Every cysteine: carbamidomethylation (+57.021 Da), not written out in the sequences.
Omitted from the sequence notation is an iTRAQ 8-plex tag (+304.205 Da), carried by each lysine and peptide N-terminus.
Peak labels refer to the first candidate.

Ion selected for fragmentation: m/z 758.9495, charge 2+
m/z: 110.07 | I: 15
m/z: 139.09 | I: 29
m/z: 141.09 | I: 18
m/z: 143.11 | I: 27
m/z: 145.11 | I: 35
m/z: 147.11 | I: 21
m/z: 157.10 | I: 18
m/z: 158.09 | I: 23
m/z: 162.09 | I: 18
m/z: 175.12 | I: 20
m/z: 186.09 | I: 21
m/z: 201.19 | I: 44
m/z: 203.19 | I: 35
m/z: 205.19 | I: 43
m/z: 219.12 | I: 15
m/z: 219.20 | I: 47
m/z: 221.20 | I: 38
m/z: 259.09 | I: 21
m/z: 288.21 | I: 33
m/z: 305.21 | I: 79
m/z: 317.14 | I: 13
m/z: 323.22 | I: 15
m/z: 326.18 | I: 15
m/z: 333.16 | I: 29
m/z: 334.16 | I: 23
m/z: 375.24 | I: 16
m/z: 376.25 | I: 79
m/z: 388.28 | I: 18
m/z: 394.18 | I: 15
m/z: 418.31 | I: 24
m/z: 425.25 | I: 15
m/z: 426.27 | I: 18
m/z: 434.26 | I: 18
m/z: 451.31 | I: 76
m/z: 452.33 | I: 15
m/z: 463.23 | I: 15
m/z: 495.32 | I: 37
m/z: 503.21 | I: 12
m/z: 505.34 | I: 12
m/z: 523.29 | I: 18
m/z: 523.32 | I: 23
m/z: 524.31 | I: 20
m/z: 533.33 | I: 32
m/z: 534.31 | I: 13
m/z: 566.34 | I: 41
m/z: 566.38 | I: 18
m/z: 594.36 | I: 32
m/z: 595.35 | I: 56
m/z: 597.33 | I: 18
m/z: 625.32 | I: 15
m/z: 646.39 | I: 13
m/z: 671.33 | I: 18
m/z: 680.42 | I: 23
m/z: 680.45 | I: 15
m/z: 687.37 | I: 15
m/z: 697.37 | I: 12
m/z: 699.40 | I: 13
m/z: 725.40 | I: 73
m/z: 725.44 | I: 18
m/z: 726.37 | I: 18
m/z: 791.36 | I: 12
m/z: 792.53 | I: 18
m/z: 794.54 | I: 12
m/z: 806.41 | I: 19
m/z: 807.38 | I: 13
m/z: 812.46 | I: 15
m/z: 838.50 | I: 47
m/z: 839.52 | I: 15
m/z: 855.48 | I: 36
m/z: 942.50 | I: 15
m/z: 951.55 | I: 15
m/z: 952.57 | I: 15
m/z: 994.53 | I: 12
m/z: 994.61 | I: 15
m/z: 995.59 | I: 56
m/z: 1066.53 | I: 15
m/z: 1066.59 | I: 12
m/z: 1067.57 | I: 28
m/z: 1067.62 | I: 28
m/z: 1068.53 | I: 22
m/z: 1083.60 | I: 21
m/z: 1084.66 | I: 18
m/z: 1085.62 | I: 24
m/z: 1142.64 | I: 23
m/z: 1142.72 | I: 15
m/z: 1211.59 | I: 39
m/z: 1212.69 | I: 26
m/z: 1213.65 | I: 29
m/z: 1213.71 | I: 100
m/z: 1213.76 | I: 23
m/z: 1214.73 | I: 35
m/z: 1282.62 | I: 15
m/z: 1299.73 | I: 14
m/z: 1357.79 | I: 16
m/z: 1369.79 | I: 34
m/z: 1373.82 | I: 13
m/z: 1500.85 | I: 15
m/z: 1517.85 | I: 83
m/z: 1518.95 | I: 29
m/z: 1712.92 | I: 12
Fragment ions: 451.31: y1 +K; 566.34: y2 +D; 994.61: y6; 376.25: b1 +A; 523.32: b2 +F; 594.36: b3 +A; 725.40: b4 +M; 838.50: b5 +I; 951.55: b6 +I; 1066.59: b7 +D; 495.32: a2; 305.21: whole tag
Interpretation: AFAMIIDK
Reliability: 99%
Competing matches: nothing close
Molecular formula: C56[13C]14H117N15[15N]2O17S; Theoretical neutral mass: 1515.8944 Da; Precursor mass error: -6.6 ppm; Explained intensity: 21%; Backbone bonds with an ion: 7 of 7; Neutral mass: 1515.884 Da; Stretches of unproven order: none

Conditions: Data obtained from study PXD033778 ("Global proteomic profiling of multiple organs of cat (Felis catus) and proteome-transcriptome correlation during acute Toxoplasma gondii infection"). The sample was sourced from Felis catus. Protein cleavage by trypsin. The mass spectrometer used for acquisition was TripleTOF 5600.